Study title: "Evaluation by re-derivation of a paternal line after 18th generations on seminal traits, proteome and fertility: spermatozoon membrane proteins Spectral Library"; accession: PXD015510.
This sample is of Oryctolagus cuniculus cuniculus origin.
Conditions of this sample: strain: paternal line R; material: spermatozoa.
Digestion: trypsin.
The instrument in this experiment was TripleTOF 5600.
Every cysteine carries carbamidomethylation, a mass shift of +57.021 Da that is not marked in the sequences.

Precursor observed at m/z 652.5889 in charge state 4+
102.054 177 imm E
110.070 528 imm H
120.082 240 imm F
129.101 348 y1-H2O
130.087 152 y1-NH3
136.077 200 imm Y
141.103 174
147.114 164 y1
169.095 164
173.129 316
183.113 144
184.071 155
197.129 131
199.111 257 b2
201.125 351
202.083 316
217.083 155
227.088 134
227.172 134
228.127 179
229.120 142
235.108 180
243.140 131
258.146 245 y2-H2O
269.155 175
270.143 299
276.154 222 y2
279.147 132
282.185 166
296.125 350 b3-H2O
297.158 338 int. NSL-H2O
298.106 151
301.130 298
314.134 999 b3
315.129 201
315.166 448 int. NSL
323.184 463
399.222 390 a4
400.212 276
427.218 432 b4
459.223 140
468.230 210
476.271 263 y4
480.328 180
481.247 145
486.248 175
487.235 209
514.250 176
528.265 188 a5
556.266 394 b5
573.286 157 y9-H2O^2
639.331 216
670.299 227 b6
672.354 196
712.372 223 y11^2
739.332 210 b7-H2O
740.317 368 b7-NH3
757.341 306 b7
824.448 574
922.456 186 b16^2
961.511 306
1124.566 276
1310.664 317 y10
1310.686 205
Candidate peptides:
- PTDLENSLNSIIFVYHKCSLEK	90%
Mods: only the fixed ones; Matched intensity: 51%; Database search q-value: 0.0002; Protein match: Macrophage migration inhibitory factor-related protein-8 (MRP-8, Q28714); Position in protein: 2-23; Protein's organism: Oryctolagus cuniculus